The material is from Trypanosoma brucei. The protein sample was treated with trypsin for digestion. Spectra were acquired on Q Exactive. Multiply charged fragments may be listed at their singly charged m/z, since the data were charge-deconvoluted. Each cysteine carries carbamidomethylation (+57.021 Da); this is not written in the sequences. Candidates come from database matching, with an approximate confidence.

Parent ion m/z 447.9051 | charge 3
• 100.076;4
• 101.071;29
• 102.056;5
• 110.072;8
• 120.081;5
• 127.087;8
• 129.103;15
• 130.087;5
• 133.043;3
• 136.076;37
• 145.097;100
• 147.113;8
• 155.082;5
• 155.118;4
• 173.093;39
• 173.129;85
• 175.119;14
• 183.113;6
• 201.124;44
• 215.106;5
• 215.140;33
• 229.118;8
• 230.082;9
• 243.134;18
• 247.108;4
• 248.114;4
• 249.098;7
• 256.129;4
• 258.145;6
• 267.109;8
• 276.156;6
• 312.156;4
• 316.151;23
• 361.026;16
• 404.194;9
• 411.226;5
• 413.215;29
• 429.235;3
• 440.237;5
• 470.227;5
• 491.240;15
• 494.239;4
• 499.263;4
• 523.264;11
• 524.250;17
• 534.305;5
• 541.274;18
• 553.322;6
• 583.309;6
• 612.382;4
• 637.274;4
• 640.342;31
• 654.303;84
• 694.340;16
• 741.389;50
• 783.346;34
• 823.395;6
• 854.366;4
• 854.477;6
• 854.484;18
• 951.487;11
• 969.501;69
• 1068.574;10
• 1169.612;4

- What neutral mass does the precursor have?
  1340.693 Da, which is the difference m/z − 1.00728 multiplied by 3.

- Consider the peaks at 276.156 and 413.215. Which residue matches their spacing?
  The two peaks differ by 137.059; this matches histidine (H), residue mass 137.059.

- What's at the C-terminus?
  K, lysine.

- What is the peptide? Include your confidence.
  TATVDLTVQHEK (confidence 99%)

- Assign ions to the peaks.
  101.071 is immonium Q, 102.056 is immonium E, 110.072 is immonium H, 129.103 is y1-H2O, 130.087 is y1-NH3, 145.097 is a2, 147.113 is y1, 155.082 is b2-H2O, 173.093 is b2, 173.129 is int(TV-CO), 183.113 is int(TV-H2O), 201.124 is int(TV), 215.140 is int(LT), 229.118 is int(DL), 249.098 is int(HE-H2O), 256.129 is b3-H2O, 258.145 is y2-H2O, 267.109 is int(HE), 276.156 is y2, 316.151 is int(TVD), 413.215 is y3, 429.235 is int(TVDL), 470.227 is b5-H2O, 494.239 is int(VQHE), 523.264 is y4-H2O, 524.250 is y4-NH3, 541.274 is y4, 583.309 is b6-H2O, 640.342 is y5, 741.389 is y6, 854.477 is y7, 951.487 is y8-H2O, 969.501 is y8, 1068.574 is y9, 1169.612 is y10

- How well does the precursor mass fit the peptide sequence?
  The expected m/z is 447.9051, making the error -0.1 ppm.